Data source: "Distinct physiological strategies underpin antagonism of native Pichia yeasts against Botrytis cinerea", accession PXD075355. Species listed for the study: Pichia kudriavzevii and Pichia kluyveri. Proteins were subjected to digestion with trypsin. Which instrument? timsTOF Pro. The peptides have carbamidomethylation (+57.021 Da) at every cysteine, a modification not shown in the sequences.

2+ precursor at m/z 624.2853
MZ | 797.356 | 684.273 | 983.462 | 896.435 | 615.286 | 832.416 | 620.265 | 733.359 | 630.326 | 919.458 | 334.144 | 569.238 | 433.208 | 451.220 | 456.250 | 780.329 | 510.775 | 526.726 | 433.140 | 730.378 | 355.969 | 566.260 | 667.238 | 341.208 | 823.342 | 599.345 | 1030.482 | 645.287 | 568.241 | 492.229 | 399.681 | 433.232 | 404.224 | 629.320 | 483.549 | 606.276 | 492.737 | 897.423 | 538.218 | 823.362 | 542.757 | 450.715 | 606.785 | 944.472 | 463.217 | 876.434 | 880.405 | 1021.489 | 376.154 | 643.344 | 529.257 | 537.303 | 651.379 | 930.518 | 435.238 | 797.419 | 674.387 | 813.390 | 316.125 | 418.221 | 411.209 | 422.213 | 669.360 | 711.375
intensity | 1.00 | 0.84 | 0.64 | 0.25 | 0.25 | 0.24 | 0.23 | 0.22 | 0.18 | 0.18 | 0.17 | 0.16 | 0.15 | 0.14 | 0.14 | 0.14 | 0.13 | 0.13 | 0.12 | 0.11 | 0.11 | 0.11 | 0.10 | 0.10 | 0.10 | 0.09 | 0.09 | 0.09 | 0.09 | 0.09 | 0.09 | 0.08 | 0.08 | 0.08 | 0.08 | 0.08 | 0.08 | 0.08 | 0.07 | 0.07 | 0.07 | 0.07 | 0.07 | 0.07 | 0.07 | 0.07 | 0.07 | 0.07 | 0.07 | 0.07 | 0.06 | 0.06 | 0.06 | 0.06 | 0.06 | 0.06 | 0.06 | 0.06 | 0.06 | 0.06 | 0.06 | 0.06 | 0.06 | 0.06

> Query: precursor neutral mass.
By the relation M = (m/z − 1.00728) × 2, M is 1246.556 Da.

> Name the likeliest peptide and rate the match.
YTSVIDM[Oxidation]M[Oxidation]QK
Confidence in the match: confident, 99%

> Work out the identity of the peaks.
334.14 b3-H2O, 376.15 int. IDM[Oxidation], 422.21 y3, 433.21 b4-H2O, 451.22 b4, 492.23 y8++, 542.76 y9++, 569.24 y4, 615.29 p-H2O++, 667.24 y5-NH3, 684.27 y5, 733.36 y6-CH4SO, 780.33 y6-NH3, 797.36 y6, 896.44 y7, 919.46 y8-CH4SO, 983.46 y8